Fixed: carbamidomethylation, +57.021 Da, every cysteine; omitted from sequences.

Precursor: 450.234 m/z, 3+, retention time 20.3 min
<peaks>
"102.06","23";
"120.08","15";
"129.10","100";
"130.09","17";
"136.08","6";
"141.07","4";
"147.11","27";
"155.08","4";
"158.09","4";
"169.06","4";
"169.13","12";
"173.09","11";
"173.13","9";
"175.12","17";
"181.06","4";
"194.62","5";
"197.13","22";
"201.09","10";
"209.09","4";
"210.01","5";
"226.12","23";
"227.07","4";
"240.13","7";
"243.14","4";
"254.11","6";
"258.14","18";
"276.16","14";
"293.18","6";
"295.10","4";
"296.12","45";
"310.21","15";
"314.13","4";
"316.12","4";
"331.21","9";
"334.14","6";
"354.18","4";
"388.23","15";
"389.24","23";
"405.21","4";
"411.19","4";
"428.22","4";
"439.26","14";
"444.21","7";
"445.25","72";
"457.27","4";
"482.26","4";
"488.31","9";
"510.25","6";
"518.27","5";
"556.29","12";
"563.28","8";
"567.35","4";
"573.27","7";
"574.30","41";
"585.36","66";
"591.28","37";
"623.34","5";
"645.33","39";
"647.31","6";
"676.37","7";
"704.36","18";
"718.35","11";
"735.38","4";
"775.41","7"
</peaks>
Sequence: KEGEFIAEGGGVR
Estimated confidence: high
Modified residues: none | Molecular formula: C58H93N17O20 | Cleavages seen: 9 of 12 | Measured neutral mass: 1347.680 Da | Cleavage: one end was not made by the enzyme | Order not shown by the fragments: K1-E2, G3-E4, G11-V12
Fragment matches:
y1	175.12
y3	331.21
y4	388.23
y4^2	194.62
y5	445.25
y6	574.30
y7	645.33
b2	258.14
b4	444.21
b5	591.28
b6	704.36
b7	775.41
y1-17	158.09
y5-17	428.22
y6-18	556.29
b2-18	240.13
b5-18	573.27
a5	563.28
a6	676.37
internal EGE	316.12
internal GEF	334.14
imm(E)	102.06
imm(F)	120.08

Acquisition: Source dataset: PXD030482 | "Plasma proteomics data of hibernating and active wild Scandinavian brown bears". Sample origin: Ursus arctos arctos. The protein sample was treated with trypsin for digestion. Peptides were fragmented with HCD and the spectra were recorded on Q Exactive HF.